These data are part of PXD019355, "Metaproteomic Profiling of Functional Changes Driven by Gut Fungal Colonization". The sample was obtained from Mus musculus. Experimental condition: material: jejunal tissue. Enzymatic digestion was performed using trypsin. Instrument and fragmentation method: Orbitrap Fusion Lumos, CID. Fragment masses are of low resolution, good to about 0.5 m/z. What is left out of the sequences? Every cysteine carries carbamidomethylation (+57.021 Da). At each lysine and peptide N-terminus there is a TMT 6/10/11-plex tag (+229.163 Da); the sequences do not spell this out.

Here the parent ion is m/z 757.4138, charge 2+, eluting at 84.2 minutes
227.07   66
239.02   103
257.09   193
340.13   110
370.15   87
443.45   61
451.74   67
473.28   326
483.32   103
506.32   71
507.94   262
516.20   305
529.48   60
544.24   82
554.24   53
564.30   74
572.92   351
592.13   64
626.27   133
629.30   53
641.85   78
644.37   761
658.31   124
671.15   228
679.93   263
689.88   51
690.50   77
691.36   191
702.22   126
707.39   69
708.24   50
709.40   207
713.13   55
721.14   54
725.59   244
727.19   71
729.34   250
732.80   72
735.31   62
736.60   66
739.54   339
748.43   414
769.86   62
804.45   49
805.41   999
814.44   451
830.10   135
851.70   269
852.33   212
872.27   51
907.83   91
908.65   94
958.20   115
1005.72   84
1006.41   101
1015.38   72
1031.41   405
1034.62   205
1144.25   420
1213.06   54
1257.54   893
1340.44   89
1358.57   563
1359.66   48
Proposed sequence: AAATFNPELITH
Confidence: 99%
Lower-ranked matches: none
Molecular formula: C66[13C]4H109N16[15N]O20 | Precursor error: -0.6 ppm | Cleavages seen: 8 of 11 | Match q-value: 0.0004 | Precursor neutral mass: 1512.813 Da | Termini: one end was not made by the enzyme | Order not shown by the fragments: A1-A3, P7-E8
Interpreted peaks:
y2-H2O+: 239.02
y2+: 257.09
y3+: 370.15
b3+: 443.45
y4+: 483.32
a4+: 516.20
b4+: 544.24
b5+: 691.36
y6+: 709.40
prec-H2O++: 748.43
b6+: 805.41
b8+: 1031.41
b10+: 1257.54
b11+: 1358.57
b11+ isotope: 1359.66